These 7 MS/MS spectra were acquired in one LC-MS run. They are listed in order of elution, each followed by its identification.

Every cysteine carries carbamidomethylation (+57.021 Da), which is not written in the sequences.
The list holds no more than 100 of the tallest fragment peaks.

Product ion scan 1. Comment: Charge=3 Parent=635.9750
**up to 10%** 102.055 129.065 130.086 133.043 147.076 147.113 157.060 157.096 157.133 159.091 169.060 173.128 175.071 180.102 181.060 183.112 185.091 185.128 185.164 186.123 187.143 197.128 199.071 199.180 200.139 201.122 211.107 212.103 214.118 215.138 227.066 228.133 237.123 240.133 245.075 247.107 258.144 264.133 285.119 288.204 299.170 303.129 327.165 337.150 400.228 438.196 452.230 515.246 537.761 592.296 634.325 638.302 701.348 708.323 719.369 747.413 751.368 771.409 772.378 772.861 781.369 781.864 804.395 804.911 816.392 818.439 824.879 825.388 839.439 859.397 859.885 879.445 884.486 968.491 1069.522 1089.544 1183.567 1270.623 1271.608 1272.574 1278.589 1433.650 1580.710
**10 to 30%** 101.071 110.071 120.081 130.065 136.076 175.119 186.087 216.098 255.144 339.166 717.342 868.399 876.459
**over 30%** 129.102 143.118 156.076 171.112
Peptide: GISSQYSNTEERLWVH (firm, 99%)
Calculated mass: 1904.9017 Da
Matched intensity: 59%
Matched peaks: 101.07 -> immonium Q; 102.06 -> immonium E; 110.07 -> immonium H; 136.08 -> immonium Y; 143.12 -> a2+; 147.08 -> internal SS-CO; 156.08 -> y1+; 157.06 -> internal SS-H2O; 159.09 -> immonium W; 171.11 -> b2+; 173.13 -> internal IS-CO; 175.07 -> internal SS; 183.11 -> internal IS-H2O; 201.12 -> internal IS; 216.10 -> internal SQ; 240.13 -> b3-H2O+; 255.14 -> y2+; 258.14 -> b3+; 285.12 -> internal SSQ-H2O; 303.13 -> internal SSQ; 327.17 -> b4-H2O+; 592.30 -> y9++; 717.34 -> y11++; 772.38 -> y12-H2O++; 772.86 -> y12-NH3++; 781.37 -> y12++; 781.86 -> y12++ isotope; 824.88 -> y13++; 839.44 -> y6+; 859.40 -> y14-H2O++; 859.89 -> y14-NH3++; 868.40 -> y14++; 968.49 -> y7+; 1069.52 -> y8+; 1183.57 -> y9+; 1270.62 -> y10+

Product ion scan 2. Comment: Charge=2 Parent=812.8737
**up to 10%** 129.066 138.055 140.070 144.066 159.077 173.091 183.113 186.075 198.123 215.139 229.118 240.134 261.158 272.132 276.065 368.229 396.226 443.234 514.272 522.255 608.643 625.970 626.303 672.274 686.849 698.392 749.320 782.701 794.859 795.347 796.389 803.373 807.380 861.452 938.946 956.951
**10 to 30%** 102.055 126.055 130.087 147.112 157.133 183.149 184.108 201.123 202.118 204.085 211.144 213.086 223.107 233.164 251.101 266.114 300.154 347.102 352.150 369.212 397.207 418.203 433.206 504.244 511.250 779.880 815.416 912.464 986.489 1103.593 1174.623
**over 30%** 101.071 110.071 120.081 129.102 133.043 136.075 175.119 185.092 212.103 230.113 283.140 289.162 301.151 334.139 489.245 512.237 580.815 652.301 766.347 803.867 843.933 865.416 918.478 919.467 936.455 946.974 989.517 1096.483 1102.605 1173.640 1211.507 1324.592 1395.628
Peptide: QTALDCAVNYAENR (firm, 99%)
Calculated mass: 1623.7311 Da
Matched intensity: 50%
Matched peaks: 101.07 -> a1+; 102.06 -> immonium E; 133.04 -> immonium C(cam); 136.08 -> immonium Y; 173.09 -> internal TA; 175.12 -> y1+; 201.12 -> internal LD-CO; 202.12 -> a2+; 212.10 -> b2-H2O+; 213.09 -> b2-NH3+; 229.12 -> internal LD; 230.11 -> b2+; 272.13 -> y2-NH3+; 276.07 -> internal DC; 283.14 -> b3-H2O+; 289.16 -> y2+; 300.15 -> internal ALD; 301.15 -> b3+; 347.10 -> internal DCA; 396.23 -> b4-H2O+; 397.21 -> b4-NH3+; 418.20 -> y3+; 433.21 -> y7++; 489.25 -> y4+; 511.25 -> b5-H2O+; 512.24 -> b5-NH3+; 652.30 -> y5+; 749.32 -> y6-NH3+; 766.35 -> y6+; 803.87 -> precursor-H2O++; 865.42 -> y7+; 936.46 -> y8+; 1096.48 -> y9+; 1211.51 -> y10+; 1324.59 -> y11+; 1395.63 -> y12+

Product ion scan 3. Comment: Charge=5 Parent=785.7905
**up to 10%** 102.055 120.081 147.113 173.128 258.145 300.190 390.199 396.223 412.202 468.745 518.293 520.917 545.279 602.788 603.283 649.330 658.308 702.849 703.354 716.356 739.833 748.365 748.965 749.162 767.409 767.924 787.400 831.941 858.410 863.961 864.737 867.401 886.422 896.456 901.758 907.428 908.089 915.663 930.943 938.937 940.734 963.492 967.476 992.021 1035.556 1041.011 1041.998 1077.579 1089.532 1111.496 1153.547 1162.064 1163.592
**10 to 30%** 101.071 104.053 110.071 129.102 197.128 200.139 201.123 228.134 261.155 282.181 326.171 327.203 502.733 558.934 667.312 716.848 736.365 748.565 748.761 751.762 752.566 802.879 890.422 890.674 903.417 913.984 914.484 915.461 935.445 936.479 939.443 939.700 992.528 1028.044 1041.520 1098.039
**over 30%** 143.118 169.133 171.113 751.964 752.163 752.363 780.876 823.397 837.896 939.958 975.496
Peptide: AVPVEFQEHHLSEVQNMASEEKLEQVLSSMKENK (firm, 99%)
Calculated mass: 3923.9034 Da
Matched intensity: 45%
Matched peaks: 101.07 -> immonium Q; 102.06 -> immonium E; 104.05 -> immonium M; 110.07 -> immonium H; 120.08 -> immonium F; 129.10 -> y1-H2O+; 143.12 -> a2+; 147.11 -> y1+; 171.11 -> b2+; 261.16 -> y2+; 282.18 -> internal VLS-H2O; 300.19 -> internal VLS; 326.17 -> internal PVE; 390.20 -> y3+; 412.20 -> y7++; 468.75 -> y8++; 518.29 -> y4+; 649.33 -> y5+; 736.37 -> y6+; 751.76 -> y32^5; 751.96 -> y32^5 isotope; 752.16 -> y32^5 2nd isotope; 752.36 -> b13++; 767.41 -> y13++; 823.40 -> y7+; 831.94 -> y14++; 896.46 -> y15++; 936.48 -> y8+; 975.50 -> y17++; 1035.56 -> y9+; 1041.01 -> y18++; 1041.52 -> y18++ isotope; 1089.53 -> y19-NH3++; 1098.04 -> y19++; 1153.55 -> y20-NH3++; 1162.06 -> y20++

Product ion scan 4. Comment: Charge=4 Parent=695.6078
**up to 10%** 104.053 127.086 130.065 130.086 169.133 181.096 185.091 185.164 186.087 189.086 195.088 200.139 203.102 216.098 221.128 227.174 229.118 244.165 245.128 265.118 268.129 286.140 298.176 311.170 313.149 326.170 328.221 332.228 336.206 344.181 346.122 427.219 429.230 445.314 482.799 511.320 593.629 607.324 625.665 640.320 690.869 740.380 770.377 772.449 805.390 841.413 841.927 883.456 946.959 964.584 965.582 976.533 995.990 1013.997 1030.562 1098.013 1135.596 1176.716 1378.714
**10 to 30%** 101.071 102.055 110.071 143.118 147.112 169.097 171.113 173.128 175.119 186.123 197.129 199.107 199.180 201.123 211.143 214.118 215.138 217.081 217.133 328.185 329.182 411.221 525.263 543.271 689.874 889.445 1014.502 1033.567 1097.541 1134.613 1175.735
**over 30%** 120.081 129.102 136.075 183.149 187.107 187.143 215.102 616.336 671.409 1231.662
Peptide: DVLTNPISEETTTFPTGGFTPEIGKK (firm, 99%)
Calculated mass: 2778.3964 Da
Matched intensity: 71%
Matched peaks: 102.06 -> immonium E; 120.08 -> immonium F; 129.10 -> y1-H2O+; 130.09 -> y1-NH3+; 143.12 -> internal IG-CO; 147.11 -> y1+; 171.11 -> internal IG; 173.13 -> internal IS-CO; 181.10 -> internal PT-H2O; 183.15 -> internal PI-CO; 185.09 -> internal TT-H2O; 186.12 -> internal GK; 187.11 -> a2+; 187.14 -> internal LT-CO; 189.09 -> internal SE-CO; 197.13 -> internal LT-H2O; 199.11 -> internal PT; 201.12 -> internal IS; 203.10 -> internal TT; 211.14 -> internal PI; 215.10 -> b2+; 215.14 -> internal LT; 216.10 -> internal TN; 217.08 -> internal SE; 217.13 -> internal FP-CO; 245.13 -> internal FP; 298.18 -> internal PIS; 311.17 -> internal LTN-H2O; 313.15 -> internal TNP; 328.19 -> b3+; 329.18 -> internal LTN; 332.23 -> y3+; 336.21 -> y6++; 346.12 -> internal SEE; 411.22 -> y12+++; 427.22 -> internal PISE; 429.23 -> b4+; 445.31 -> y4+; 525.26 -> b5-H2O+; 543.27 -> b5+; 607.32 -> y12-H2O++; 616.34 -> y12++; 640.32 -> b6+; 671.41 -> y6+; 689.87 -> y13++; 740.38 -> y14++; 772.45 -> y7+; 976.53 -> y9+; 1014.00 -> y19++; 1014.50 -> y19++ isotope; 1033.57 -> y10+; 1134.61 -> y11+; 1231.66 -> y12+; 1378.71 -> y13+

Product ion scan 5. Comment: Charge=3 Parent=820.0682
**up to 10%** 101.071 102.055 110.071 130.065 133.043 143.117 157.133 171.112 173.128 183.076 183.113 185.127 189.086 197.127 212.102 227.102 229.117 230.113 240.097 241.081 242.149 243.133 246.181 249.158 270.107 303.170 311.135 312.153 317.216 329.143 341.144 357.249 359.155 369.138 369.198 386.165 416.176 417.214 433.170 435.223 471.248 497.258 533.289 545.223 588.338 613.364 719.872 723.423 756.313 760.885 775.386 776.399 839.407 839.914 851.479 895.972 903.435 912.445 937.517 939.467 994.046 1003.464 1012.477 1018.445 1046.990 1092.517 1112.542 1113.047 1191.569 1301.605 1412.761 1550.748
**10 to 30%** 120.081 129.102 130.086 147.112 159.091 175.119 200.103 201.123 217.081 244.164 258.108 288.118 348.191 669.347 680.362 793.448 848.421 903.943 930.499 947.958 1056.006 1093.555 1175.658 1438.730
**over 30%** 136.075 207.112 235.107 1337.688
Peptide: AYISEAQEQTPFYHLFSEAVK (firm, 99%)
Calculated mass: 2457.1852 Da
Matched intensity: 76%
Matched peaks: 101.07 -> immonium Q; 102.06 -> immonium E; 110.07 -> immonium H; 120.08 -> immonium F; 129.10 -> y1-H2O+; 130.09 -> y1-NH3+; 136.08 -> immonium Y; 143.12 -> internal AV-CO; 147.11 -> y1+; 171.11 -> internal AV; 173.13 -> internal IS-CO; 183.11 -> internal IS-H2O; 189.09 -> internal SE-CO; 200.10 -> internal AQ; 201.12 -> internal IS; 207.11 -> a2+; 212.10 -> internal QT-H2O; 217.08 -> internal SE; 230.11 -> internal QT; 235.11 -> b2+; 240.10 -> internal QE-H2O; 246.18 -> y2+; 258.11 -> internal QE; 270.11 -> internal SEA-H2O; 288.12 -> internal SEA; 311.14 -> internal EAQ-H2O; 317.22 -> y3+; 329.14 -> internal EAQ; 341.14 -> internal EQT-H2O; 348.19 -> b3+; 359.16 -> internal EQT; 386.17 -> internal QEQ; 416.18 -> internal SEAQ; 417.21 -> b4-H2O+; 435.22 -> b4+; 533.29 -> y5+; 669.35 -> y11++; 680.36 -> y6+; 719.87 -> y12++; 775.39 -> y13-NH3++; 793.45 -> y7+; 839.41 -> y14-H2O++; 839.91 -> y14-NH3++; 848.42 -> y14++; 903.44 -> y15-H2O++; 903.94 -> y15-NH3++; 912.45 -> y15++; 930.50 -> y8+; 939.47 -> y16-NH3++; 947.96 -> y16++; 1012.48 -> y17++; 1046.99 -> y18-H2O++; 1056.01 -> y18++; 1093.56 -> y9+; 1112.54 -> y19++; 1113.05 -> y19++ isotope; 1337.69 -> y11+; 1438.73 -> y12+

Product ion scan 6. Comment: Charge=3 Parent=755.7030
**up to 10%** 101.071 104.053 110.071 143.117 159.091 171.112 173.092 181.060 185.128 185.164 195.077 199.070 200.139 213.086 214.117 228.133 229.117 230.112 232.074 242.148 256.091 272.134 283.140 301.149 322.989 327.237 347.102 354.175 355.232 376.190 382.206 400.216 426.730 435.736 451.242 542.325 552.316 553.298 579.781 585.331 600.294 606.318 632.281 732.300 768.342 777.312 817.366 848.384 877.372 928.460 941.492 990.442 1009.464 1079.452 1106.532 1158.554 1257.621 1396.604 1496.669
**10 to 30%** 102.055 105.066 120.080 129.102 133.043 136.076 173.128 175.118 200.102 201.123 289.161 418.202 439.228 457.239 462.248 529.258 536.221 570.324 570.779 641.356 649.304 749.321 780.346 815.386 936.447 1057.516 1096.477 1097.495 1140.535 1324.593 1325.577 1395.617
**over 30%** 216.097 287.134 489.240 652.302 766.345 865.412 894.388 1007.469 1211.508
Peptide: SQALGIAQTALDCAVNYAENR (firm, 99%)
Calculated mass: 2264.0855 Da
Matched intensity: 62%
Matched peaks: 101.07 -> immonium Q; 102.06 -> immonium E; 133.04 -> immonium C(cam); 136.08 -> immonium Y; 143.12 -> internal LG-CO; 171.11 -> internal LG; 173.09 -> internal TA; 175.12 -> y1+; 185.13 -> internal AL; 199.07 -> b2-NH3+; 200.10 -> internal QA; 201.12 -> internal LD-CO; 214.12 -> internal VN; 216.10 -> b2+; 229.12 -> internal LD; 230.11 -> internal QT; 232.07 -> internal CA; 242.15 -> internal ALG; 272.13 -> y2-NH3+; 283.14 -> internal AQT-H2O; 287.13 -> b3+; 289.16 -> y2+; 301.15 -> internal AQT; 347.10 -> internal DCA; 355.23 -> internal ALGI; 382.21 -> b4-H2O+; 400.22 -> b4+; 418.20 -> y3+; 439.23 -> b5-H2O+; 457.24 -> b5+; 489.24 -> y4+; 542.33 -> a6+; 552.32 -> b6-H2O+; 553.30 -> b6-NH3+; 570.32 -> b6+; 641.36 -> b7+; 652.30 -> y5+; 749.32 -> y6-NH3+; 766.35 -> y6+; 848.38 -> y15++; 865.41 -> y7+; 936.45 -> y8+; 941.49 -> b10+; 1079.45 -> y9-NH3+; 1096.48 -> y9+; 1211.51 -> y10+; 1324.59 -> y11+; 1395.62 -> y12+; 1496.67 -> y13+

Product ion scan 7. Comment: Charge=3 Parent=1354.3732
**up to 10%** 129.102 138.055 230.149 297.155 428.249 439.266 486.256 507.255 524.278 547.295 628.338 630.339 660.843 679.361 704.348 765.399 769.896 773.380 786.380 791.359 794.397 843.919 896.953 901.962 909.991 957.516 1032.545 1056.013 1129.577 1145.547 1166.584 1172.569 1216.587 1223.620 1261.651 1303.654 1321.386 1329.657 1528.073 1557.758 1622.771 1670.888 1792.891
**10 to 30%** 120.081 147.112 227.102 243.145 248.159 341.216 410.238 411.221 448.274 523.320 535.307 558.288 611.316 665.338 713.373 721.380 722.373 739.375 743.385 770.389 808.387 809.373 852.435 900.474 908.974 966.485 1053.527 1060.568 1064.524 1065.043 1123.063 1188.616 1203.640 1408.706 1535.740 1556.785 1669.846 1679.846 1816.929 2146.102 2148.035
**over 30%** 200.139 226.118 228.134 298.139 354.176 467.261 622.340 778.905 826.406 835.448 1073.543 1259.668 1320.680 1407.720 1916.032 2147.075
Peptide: NIISLGDPLHQAPEALFVPQQLGSQSPGLSNMVSSSITK (firm, 99%)
Calculated mass: 4060.0939 Da
Matched intensity: 79%
Matched peaks: 120.08 -> immonium F; 129.10 -> y1-H2O+; 147.11 -> y1+; 200.14 -> a2+; 226.12 -> internal PQ; 227.10 -> internal PE; 228.13 -> b2+; 230.15 -> y2-H2O+; 248.16 -> y2+; 297.16 -> internal QAP; 298.14 -> internal APE; 341.22 -> b3+; 354.18 -> internal PQQ; 410.24 -> b4-H2O+; 411.22 -> b4-NH3+; 428.25 -> b4+; 448.27 -> y4+; 467.26 -> internal PQQL; 523.32 -> b5-H2O+; 524.28 -> internal PQQLG; 535.31 -> y5+; 547.30 -> internal PLHQA; 558.29 -> internal PEALF; 611.32 -> internal PQQLGS; 622.34 -> y6+; 630.34 -> b12++; 660.84 -> y13++; 704.35 -> y14++; 713.37 -> b7+; 743.39 -> b14++; 769.90 -> b15-H2O++; 770.39 -> b15-NH3++; 778.91 -> b15++; 835.45 -> b16++; 852.44 -> y8+; 896.95 -> y18++; 900.47 -> b17-NH3++; 908.97 -> b17++; 966.49 -> y9+; 1053.53 -> y10+; 1060.57 -> b10+; 1064.52 -> y21-H2O++; 1065.04 -> y21-NH3++; 1073.54 -> y21++; 1123.06 -> y22++; 1188.62 -> b11+; 1223.62 -> y12+; 1259.67 -> b12+; 1303.65 -> y13-NH3+; 1320.68 -> y13+; 1407.72 -> y14+; 1556.79 -> b15+; 1679.85 -> y17+; 1792.89 -> y18+; 1816.93 -> b17+; 1916.03 -> b18+; 2146.10 -> y21+

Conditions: Species of origin: Homo sapiens. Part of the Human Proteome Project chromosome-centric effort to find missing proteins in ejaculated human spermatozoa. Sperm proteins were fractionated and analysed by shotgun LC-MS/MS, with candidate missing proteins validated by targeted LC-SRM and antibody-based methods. Sample details: material: ejaculated spermatozoa. Precursor fragmentation: HCD.